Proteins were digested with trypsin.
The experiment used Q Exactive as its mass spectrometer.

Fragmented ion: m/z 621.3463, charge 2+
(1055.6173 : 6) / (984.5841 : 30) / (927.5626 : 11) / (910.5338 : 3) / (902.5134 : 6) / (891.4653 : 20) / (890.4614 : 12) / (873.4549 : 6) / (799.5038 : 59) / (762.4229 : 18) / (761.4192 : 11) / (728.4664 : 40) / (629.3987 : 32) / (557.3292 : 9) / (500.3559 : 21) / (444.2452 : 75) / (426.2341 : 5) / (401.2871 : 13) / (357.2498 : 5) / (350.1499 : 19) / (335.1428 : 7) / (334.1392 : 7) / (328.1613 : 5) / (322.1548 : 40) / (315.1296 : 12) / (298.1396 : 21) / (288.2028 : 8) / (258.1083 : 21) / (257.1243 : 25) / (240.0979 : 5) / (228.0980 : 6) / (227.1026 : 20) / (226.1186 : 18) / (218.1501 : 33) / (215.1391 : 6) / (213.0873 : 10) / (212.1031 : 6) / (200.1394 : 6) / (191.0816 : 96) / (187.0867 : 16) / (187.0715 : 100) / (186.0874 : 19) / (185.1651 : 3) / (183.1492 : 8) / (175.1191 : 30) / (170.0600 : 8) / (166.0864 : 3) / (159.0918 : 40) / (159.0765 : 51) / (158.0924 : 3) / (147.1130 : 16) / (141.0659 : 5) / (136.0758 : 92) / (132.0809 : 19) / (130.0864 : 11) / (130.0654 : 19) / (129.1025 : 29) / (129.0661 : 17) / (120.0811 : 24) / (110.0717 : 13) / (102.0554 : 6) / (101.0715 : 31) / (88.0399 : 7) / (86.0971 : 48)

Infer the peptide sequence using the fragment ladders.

The precursor at m/z 621.3463 with charge 2+ has a neutral mass of 1240.678 Da.

y series, reading in from the C-terminus, initial value water plus a proton (19.018):
y1 175.1191: +156.1013 = R
y2 288.2028: +113.0837 = L/I
y3 401.2871: +113.0843 = L/I
y4 500.3559: +99.0688 = V
y5 629.3987: +129.0428 = E
y6 728.4664: +99.0677 = V
y7 799.5038: +71.0374 = A
y8 927.5626: +128.0588 = Q
y9 984.5841: +57.0215 = G
y10 1055.6173: +71.0332 = A
What remains between the final y ion and the whole peptide (MH+)? 186.07 = possibly W, or A + D, or E + G

In the b series, reading runs from the N-terminus and begins at a proton (1.007):
b ion 187.0715: +186.0642 = possibly W, or A + D, or E + G
b ion 258.1083: +71.0368 = A
b ion 315.1296: +57.0213 = G

The steps fix [gap 186.0642]AGQAVEVLLR, where a mass stands for residues that they leave open. Read L as L or I.

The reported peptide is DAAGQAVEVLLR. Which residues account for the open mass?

DA weighs 186.064, for the gap of 186.0642.
The whole peptide comes to 1240.678 Da, against 1240.678 measured.

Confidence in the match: almost certain, 99%
Interpreted peaks: 187.07 b2; 799.50 y7; 159.08 a2; 86.10 Imm-L/I; 728.47 y6; 629.40 y5; 101.07 Imm-Q; 175.12 y1; 984.58 y9; 257.12 internal AGQ; 258.11 b3; 500.36 y4; 401.29 y3; 315.13 b4; 927.56 y8; 288.20 y2; 88.04 a1; 1055.62 y10; 102.06 Imm-E; 328.16 internal AAGQ; 240.10 b3-18; 158.09 y1-17; 910.53 y8-17